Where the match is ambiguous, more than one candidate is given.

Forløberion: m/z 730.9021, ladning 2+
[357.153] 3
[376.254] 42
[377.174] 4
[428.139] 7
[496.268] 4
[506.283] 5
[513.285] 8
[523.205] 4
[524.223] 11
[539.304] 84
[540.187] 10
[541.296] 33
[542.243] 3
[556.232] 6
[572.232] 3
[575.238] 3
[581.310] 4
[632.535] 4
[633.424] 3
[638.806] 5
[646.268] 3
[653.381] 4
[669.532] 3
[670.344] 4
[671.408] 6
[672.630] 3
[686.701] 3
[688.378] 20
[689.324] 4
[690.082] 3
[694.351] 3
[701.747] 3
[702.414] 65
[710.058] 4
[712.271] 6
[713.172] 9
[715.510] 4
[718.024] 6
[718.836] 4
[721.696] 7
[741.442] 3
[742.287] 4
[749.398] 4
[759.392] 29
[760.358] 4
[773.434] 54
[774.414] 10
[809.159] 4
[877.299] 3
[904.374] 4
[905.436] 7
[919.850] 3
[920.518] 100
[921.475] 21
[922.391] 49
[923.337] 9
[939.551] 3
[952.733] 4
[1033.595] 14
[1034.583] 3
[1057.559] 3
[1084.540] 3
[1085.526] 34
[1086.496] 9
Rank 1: LADQIFAYYK(+229.16) (confidence 99%)
Mods: a TMT 6/10/11-plex tag on K10
Calculated mass: 1459.7914 Da
Backbone bonds with an ion: 6 of 9
Stretches of unproven order: L1-D3
Fragment annotation:
541.296: b5
581.310: y7^2+
670.344: b6-H2O
688.378: b6
702.414: y3
759.392: b7
773.434: y4
905.436: b8-NH3
920.518: y5
1033.595: y6
1034.583: y6 M+1
1085.526: b9

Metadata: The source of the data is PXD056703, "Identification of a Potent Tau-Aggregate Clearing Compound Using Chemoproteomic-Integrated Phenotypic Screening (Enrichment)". The sample is from Homo sapiens. Protease used: trypsin. The peptide ions were fragmented by CID; the mass spectrometer was Orbitrap Fusion Lumos.